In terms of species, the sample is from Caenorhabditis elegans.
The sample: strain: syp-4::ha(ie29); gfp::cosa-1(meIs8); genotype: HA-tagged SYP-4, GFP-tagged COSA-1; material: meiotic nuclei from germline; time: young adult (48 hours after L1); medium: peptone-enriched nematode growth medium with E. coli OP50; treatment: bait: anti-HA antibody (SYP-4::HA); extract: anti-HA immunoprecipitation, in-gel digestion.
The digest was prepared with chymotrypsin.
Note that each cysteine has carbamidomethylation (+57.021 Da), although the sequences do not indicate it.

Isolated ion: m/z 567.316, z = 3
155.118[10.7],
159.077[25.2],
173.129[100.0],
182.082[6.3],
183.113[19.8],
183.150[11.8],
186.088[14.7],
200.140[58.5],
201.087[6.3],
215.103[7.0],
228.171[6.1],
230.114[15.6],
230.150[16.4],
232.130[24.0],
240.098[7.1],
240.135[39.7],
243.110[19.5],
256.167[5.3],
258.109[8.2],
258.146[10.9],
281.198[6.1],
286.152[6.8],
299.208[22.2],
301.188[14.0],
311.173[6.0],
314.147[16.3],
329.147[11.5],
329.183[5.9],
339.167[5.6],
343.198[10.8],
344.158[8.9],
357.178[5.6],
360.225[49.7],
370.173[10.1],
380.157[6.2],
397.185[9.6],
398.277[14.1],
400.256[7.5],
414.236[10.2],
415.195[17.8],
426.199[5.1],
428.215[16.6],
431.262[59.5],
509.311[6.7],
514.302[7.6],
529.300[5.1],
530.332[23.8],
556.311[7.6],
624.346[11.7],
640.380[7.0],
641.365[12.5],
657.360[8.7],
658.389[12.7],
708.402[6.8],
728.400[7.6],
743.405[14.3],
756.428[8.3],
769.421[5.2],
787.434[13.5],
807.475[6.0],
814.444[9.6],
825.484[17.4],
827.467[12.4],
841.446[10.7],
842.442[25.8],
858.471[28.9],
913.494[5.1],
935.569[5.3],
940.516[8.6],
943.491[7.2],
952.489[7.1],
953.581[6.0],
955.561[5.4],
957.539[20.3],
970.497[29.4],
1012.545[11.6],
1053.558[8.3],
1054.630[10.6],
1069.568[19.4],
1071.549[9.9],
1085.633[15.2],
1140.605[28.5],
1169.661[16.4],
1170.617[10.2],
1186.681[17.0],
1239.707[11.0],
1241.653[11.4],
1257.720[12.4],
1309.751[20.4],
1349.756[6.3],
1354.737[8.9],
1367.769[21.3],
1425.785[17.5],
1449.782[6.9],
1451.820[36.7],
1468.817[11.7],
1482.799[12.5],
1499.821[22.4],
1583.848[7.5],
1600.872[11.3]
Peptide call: VTGANATKVAEQVAKVN
Conf.: very strong
Modifications: none; Chemical formula: C72H126N22O25; Calculated mass: 1698.9264 Da; Species: Caenorhabditis elegans; Observed mass: 1698.926 Da; Cleavage: one end was not made by the enzyme
Annotation: 159.077 int(TG), 173.129 a2, 183.113 b2-H2O, 186.088 int(AN), 200.140 int(AK), 201.087 int(AE), 215.103 y2-NH3, 228.171 int(KV), 230.114 int(TGA), 230.150 a3, 232.130 y2, 240.098 int(EQ-H2O), 240.135 b3-H2O, 243.110 int(GAN), 258.109 int(EQ), 258.146 b3, 299.208 int(KVA), 301.188 a4, 311.173 b4-H2O, 314.147 int(GANA), 329.147 int(AEQ), 329.183 b4, 339.167 int(EQV-H2O), 343.198 y3-NH3, 344.158 int(TGAN), 357.178 int(EQV), 360.225 y3, 398.277 int(VAKV), 400.256 int(ATKV), 414.236 y4-NH3, 426.199 b5-NH3, 428.215 int(VAEQ), 431.262 y4, 530.332 y5, 641.365 y6-NH3, 658.389 y6, 743.405 b8, 769.421 y7-H2O, 787.434 y7, 841.446 y8-NH3, 858.471 y8, 940.516 y9-NH3, 957.539 y9, 1085.633 y10, 1169.661 y11-NH3, 1170.617 b12, 1186.681 y11, 1239.707 y12-H2O, 1257.720 y12, 1354.737 y13-NH3, 1425.785 y14-NH3, 1468.817 b15, 1482.799 y15-NH3, 1499.821 y15, 1583.848 y16-NH3, 1600.872 y16